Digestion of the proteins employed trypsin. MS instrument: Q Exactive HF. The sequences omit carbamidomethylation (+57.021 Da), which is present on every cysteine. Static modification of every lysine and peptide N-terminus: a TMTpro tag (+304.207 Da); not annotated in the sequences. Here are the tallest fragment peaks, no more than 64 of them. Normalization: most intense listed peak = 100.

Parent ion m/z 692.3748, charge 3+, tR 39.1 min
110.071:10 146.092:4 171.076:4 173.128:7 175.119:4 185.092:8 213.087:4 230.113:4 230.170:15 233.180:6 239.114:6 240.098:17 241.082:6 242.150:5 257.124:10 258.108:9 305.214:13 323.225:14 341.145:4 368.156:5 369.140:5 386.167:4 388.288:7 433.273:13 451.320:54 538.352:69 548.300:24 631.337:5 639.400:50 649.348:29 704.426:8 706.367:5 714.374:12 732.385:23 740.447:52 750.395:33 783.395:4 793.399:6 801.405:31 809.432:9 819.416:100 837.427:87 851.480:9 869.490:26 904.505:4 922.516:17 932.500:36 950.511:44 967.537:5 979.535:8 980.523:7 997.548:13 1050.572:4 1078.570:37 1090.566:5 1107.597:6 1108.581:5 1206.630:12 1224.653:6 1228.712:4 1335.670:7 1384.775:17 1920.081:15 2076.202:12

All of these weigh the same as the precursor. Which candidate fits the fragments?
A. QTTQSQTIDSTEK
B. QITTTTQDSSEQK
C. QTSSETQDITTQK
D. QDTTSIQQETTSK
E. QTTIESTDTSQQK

Answer: D
Totals of matched b and y ions: 2 for A, 2 for B, 3 for C, 15 for D and 2 for E.

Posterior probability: 0.99
Peak identities: 451.320 (y1); 538.352 (y2); 639.400 (y3); 740.447 (y4); 869.490 (y5); 997.548 (y6); 433.273 (b1); 548.300 (b2); 649.348 (b3); 750.395 (b4); 837.427 (b5); 950.511 (b6); 1078.570 (b7); 1206.630 (b8); 1335.670 (b9); 851.480 (y5-H2O); 979.535 (y6-H2O); 980.523 (y6-NH3); 1107.597 (y7-H2O); 1108.581 (y7-NH3); 631.337 (b3-H2O); 732.385 (b4-H2O); 819.416 (b5-H2O); 932.500 (b6-H2O); 809.432 (a5); 922.516 (a6); 1050.572 (a7); 230.113 (QE-CO internal); 240.098 (QE-H2O internal); 242.150 (IQ internal); 257.124 (QQ internal); 258.108 (QE internal); 368.156 (QQE-H2O internal); 386.167 (QQE internal); 305.214 (intact tag)